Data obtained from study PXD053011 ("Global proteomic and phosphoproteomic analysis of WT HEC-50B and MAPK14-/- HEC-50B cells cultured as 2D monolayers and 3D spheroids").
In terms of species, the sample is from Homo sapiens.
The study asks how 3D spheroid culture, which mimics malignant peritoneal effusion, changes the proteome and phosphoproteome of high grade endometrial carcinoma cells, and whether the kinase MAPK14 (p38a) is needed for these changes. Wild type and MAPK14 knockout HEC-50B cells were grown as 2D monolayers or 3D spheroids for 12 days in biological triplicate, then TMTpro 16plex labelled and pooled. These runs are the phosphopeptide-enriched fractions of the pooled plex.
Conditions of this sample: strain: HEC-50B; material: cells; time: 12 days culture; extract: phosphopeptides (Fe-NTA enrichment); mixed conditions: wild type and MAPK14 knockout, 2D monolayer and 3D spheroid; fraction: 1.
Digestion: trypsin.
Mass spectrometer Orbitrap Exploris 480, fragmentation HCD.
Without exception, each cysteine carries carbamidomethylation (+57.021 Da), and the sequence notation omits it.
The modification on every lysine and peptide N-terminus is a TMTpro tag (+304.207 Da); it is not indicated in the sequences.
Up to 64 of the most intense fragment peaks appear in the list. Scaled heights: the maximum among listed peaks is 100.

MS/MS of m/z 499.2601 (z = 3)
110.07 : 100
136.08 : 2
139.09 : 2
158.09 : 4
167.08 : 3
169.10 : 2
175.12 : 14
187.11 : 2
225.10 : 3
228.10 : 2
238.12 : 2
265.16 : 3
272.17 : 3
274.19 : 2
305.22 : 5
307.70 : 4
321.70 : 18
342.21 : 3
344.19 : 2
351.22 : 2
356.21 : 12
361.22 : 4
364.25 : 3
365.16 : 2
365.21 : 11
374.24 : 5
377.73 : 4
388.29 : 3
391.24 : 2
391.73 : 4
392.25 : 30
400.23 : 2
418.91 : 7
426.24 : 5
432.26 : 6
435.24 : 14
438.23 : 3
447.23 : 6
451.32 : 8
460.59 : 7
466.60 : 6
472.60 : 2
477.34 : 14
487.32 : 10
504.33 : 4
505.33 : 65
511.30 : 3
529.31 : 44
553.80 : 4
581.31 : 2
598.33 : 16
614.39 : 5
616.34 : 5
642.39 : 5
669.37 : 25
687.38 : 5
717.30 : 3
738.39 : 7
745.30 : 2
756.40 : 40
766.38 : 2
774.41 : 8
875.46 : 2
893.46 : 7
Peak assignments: 175.12: y1; 274.19: y2; 361.22: y3; 432.26: y4; 529.31: y5; 265.16: y5²⁺; 392.25: b1; 505.33: b2; 642.39: b3; 321.70: b3²⁺; 365.21: b4²⁺; 158.09: y1-NH3; 344.19: y3-NH3; 511.30: y5-H2O; 598.33: y6-H3PO4; 669.37: y7-H3PO4; 756.40: y8-H3PO4; 893.46: y9-H3PO4; 447.23: y9-H3PO4²⁺; 487.32: b2-H2O; 356.21: b4-H2O²⁺; 391.73: b5-H2O²⁺; 435.24: b6-H3PO4²⁺; 364.25: a1; 477.34: a2; 614.39: a3; 466.60: parent-H3PO4³⁺; 169.10: internal PA; 187.11: internal SV; 225.10: internal HS; 110.07: H immonium; 305.22: whole tag
Sequence: SLHSAS[Phospho]PASVR (0.60) or SLHS[Phospho]ASPASVR (0.40)
These differ only in where the modification sits.
Protein match: NHS-like protein 3 (NHSL3, Q9P206)